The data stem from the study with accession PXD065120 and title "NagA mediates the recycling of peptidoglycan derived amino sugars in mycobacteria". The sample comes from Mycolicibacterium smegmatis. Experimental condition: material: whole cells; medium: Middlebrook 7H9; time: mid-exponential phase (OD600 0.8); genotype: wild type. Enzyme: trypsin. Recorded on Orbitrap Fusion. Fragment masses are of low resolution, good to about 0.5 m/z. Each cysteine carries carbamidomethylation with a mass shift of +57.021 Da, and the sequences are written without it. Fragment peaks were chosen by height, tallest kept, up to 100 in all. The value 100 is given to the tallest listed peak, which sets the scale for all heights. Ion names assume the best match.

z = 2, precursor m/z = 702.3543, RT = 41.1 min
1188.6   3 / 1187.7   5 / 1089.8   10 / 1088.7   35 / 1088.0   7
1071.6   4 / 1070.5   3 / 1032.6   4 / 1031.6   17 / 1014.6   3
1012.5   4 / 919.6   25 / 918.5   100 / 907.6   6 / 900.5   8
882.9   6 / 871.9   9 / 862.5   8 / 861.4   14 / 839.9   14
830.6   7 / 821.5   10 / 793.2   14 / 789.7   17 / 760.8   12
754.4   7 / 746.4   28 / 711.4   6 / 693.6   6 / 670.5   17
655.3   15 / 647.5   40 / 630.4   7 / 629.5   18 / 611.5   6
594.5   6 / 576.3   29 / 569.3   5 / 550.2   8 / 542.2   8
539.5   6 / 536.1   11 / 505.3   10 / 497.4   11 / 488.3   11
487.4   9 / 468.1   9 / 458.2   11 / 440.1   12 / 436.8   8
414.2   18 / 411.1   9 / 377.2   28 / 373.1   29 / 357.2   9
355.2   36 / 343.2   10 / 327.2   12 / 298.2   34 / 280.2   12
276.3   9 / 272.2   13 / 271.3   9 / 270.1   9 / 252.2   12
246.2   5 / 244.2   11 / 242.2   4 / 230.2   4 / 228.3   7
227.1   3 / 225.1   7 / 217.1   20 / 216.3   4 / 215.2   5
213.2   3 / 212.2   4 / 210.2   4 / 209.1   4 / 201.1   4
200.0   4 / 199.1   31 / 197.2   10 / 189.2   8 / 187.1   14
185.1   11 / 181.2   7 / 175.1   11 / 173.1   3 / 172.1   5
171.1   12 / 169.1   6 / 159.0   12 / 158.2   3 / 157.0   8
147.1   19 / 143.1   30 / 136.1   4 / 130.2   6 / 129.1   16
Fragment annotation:
y1	147.1
y2	276.3
y3	377.2
y4	505.3
y5	576.3
y6	647.5
y7	746.4
y8	861.4
y9	918.5
y10	1031.6
y11	1088.7
y12	1187.7
y12(2+)	594.5
b2	217.1
b4	373.1
y1-H2O	129.1
y9-H2O	900.5
y11-H2O	1070.5
y11-NH3	1071.6
b2-H2O	199.1
b3-H2O	298.2
b4-H2O	355.2
a2	189.2
a5	458.2
y8+i	862.5
y9+i	919.6
y10+i	1032.6
y11+i	1089.8
y12+i	1188.6
Candidate peptides:
  ESVGIGDVAAQTEK [0.99]
Elemental formula: C58H98N16O24 | Calculated mass: 1402.6940 Da | Error: +0.0 ppm | Explained intensity: 49% | Cleavages seen: 12 of 13 | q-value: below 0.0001 | Measured neutral mass: 1402.694 Da